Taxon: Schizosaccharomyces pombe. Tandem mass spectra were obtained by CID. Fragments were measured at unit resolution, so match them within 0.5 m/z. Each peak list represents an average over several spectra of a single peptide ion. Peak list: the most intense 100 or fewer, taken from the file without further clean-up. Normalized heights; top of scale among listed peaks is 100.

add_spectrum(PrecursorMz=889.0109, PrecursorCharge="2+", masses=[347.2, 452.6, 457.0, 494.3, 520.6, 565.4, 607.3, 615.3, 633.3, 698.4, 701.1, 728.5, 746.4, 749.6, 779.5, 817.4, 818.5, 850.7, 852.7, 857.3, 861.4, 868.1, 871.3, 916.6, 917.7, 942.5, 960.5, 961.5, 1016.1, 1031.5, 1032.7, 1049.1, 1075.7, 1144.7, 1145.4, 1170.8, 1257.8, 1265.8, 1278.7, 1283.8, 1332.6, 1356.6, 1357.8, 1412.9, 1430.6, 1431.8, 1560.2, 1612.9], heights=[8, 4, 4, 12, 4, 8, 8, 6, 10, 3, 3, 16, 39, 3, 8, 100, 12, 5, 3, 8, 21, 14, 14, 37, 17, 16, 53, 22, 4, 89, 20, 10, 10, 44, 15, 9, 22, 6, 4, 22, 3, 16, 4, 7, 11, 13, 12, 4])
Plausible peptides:
- GYSIVILDVPLLFEAK (99%)
Calculated mass: 1776.0073 Da | Protein's organism: Schizosaccharomyces pombe | Residues the ladder does not order: G1-I4, P10-L11, E14-K16
Fragment ions: 817.4 -> y7 | 1031.5 -> y9 | 960.5 -> b9 | 1144.7 -> y10 | 746.4 -> b7 | 916.6 -> y8 | 1283.8 -> b12 | 961.5 -> b9+i | 1257.8 -> y11 | 861.4 -> b8 | 1032.7 -> y9+i | 917.7 -> y8+i | 942.5 -> b9-18 | 728.5 -> b7-18 | 1356.6 -> y12 | 818.5 -> y7+i | 494.3 -> y4 | 1430.6 -> b13 | 633.3 -> b6 | 1170.8 -> b11 | 347.2 -> y3 | 607.3 -> y5 | 1412.9 -> b13-18 | 1265.8 -> b12-18 | 615.3 -> b6-18 | 1612.9 -> b15-18